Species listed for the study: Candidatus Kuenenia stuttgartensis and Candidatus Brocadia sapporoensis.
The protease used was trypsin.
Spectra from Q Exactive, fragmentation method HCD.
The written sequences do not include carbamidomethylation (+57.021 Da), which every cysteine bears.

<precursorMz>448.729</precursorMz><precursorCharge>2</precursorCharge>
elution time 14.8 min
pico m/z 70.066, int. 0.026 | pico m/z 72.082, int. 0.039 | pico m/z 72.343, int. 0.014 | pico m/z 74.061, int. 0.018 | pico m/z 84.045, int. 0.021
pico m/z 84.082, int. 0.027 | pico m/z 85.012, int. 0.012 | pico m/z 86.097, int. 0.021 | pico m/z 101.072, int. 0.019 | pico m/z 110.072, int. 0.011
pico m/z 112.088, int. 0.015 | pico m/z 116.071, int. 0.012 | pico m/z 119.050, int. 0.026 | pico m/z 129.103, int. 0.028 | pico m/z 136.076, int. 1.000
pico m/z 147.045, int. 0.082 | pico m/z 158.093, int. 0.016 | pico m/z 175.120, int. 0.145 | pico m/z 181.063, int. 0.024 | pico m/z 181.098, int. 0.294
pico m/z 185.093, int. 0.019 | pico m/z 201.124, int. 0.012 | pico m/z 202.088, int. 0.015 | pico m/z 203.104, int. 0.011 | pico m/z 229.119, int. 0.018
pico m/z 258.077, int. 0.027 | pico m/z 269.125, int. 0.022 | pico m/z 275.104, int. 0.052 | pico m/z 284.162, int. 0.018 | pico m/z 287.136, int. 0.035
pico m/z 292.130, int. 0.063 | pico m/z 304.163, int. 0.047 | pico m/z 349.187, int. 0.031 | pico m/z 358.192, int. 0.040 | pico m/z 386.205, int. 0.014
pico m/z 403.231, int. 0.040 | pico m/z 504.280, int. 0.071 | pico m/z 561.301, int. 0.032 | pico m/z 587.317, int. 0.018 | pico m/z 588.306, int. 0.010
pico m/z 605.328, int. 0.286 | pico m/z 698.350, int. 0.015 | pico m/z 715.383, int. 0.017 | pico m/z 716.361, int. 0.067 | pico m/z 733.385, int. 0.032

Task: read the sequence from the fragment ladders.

In neutral form, the 2+ precursor at m/z 448.729 has a mass of 895.443 Da.

y ladder (C-terminus first), start = water + proton (19.018):
y1 175.120: +156.102 = R
y2 304.163: +129.043 = E
y3 403.231: +99.068 = V
y4 504.280: +101.049 = T
y5 605.328: +101.048 = T
y6 733.385: +128.057 = Q
Difference between MH+ and the last y ion: 163.07 = Y

The peptide that matches is YQTTVER, with a calculated mass of 895.440 Da.

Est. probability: 99%
What each peak is:
72.082 → imm(V)
74.061 → imm(T)
84.045 → imm(E-H2O)
101.072 → imm(Q)
112.088 → imm(R-NH3)
136.076 → imm(Y)
158.093 → y1-NH3
175.120 → y1
185.093 → internal-TT-H2O
201.124 → internal-TV
203.104 → internal-TT
229.119 → internal-VE
275.104 → b2-NH3
287.136 → y2-NH3
292.130 → b2
304.163 → y2
358.192 → y6-H2O++
386.205 → y3-NH3
403.231 → y3
504.280 → y4
587.317 → y5-H2O
588.306 → y5-NH3
605.328 → y5
715.383 → y6-H2O
716.361 → y6-NH3
733.385 → y6